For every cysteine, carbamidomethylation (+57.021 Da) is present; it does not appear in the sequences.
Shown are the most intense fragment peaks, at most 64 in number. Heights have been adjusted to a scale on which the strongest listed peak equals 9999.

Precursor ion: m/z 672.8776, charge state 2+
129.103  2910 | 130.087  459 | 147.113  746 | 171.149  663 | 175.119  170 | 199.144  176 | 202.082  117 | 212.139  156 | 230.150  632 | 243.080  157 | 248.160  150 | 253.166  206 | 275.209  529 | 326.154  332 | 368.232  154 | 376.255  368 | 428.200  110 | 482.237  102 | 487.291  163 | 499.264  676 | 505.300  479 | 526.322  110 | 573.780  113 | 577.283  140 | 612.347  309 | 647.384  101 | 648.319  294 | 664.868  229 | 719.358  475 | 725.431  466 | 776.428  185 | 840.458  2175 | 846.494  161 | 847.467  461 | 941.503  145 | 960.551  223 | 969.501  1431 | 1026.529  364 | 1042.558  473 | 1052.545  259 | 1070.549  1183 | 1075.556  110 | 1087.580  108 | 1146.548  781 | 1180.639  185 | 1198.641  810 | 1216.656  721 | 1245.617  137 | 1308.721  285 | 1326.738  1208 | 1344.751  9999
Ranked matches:
  LRNDILDETKK (99%)
Modifications: none
Molecular formula: C57H101N17O20
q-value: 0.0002
Source protein: Cilia- and flagella-associated protein 36 (Tb10.70.1130, Q38B23)
Residues: 423-433
Organism: Trypanosoma brucei
Ions assigned: y1-H2O at 129.10 | y1-NH3 at 130.09 | y1 at 147.11 | b2-NH3 at 253.17 | y2 at 275.21 | y3 at 376.26 | b4-NH3 at 482.24 | y4-H2O at 487.29 | b4 at 499.26 | y4 at 505.30 | b5 at 612.35 | b6 at 725.43 | b7 at 840.46 | y7 at 846.49 | a8 at 941.50 | b8 at 969.50 | a9 at 1042.56 | b9-H2O at 1052.55 | b9 at 1070.55 | y9 at 1075.56 | b10-H2O at 1180.64 | b10 at 1198.64 | precursor at 1344.75

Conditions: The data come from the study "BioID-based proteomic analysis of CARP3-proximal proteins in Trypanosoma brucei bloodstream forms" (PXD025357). This one is from Trypanosoma brucei. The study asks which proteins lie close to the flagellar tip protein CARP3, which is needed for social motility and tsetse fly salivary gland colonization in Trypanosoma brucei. BioID streptavidin enrichment; short SDS-PAGE single band, reduction, alkylation, in-gel trypsin digest; nanoLC C18 108 min gradient on Q Exactive, positive mode, top-12 data-dependent HCD. Experimental condition: material: cells; time: bloodstream form. Protein digestion was performed with trypsin. Spectrometer: Q Exactive. Charge deconvolution was applied to those fragments whose charge was readable.